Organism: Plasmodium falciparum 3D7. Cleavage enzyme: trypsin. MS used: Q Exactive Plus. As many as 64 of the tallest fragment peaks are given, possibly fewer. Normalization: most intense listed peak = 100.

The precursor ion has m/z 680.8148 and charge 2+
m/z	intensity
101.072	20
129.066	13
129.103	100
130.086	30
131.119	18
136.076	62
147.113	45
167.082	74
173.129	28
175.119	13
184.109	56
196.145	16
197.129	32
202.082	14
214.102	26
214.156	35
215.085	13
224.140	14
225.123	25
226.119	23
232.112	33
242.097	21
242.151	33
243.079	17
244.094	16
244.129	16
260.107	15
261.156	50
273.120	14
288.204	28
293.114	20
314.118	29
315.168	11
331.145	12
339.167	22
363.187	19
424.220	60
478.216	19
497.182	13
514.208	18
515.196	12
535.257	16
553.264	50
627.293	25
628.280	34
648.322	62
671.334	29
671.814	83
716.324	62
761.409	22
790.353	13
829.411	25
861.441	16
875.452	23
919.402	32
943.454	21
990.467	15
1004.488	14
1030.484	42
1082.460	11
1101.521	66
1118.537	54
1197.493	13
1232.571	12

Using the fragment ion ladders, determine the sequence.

The precursor is at m/z 680.8148, its charge is 2+, and its neutral mass is 1359.615 Da.

Starting from water plus a proton (19.018), the y series reads from the C-terminus:
y1 147.113: +128.095 = K
y2 261.156: +114.043 = N
y3 424.220: +163.064 = Y
y4 553.264: +129.044 = E
y5 716.324: +163.060 = Y
y6 829.411: +113.087 = L/I
y7 943.454: +114.043 = N
y8 1030.484: +87.030 = S
y9 1101.521: +71.037 = A
y10 1232.571: +131.050 = M
Step from the last y ion to MH+: 128.05 = Q

The b series goes from the N-terminus, and its starting value is a proton (1.007):
b2 260.107: +259.100 = perhaps C(+57.02) + V, or M + Q (order unknown)
b3 331.145: +71.038 = A

Matched peptide: QMASNLYEYNK. Calculated mass: 1359.613 Da. Caveat: nothing in these steps tells L from I.

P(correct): 0.99
Annotated peaks: y1 = 147.113 | y2 = 261.156 | y3 = 424.220 | y4 = 553.264 | y5 = 716.324 | y6 = 829.411 | y7 = 943.454 | y8 = 1030.484 | y9 = 1101.521 | y10 = 1232.571 | b2 = 260.107 | b3 = 331.145 | y1-18 = 129.103 | y1-17 = 130.086 | y2-17 = 244.129 | y4-18 = 535.257 | b2-18 = 242.097 | b2-17 = 243.079 | b3-17 = 314.118 | b5-18 = 514.208 | b5-17 = 515.196 | b6-18 = 627.293 | b6-17 = 628.280 | b7-18 = 790.353 | b8-18 = 919.402 | b9-18 = 1082.460 | b10-17 = 1197.493 | a1 = 101.072 | a2 = 232.112 | precursor-18^2 = 671.814 | SN internal = 202.082 | ASN internal = 273.120 | YE internal = 293.114 | SNL internal = 315.168 | imm. Y = 136.076
Probable second peptide in the scan: QLNENIGIDSEK, charge 2, m/z 680.34; its peaks: b2 = 242.151 | y3 = 363.187 | y4 = 478.216 | y6 = 648.322 | y7 = 761.409 | y8 = 875.452 | y9 = 1004.488 | y10 = 1118.537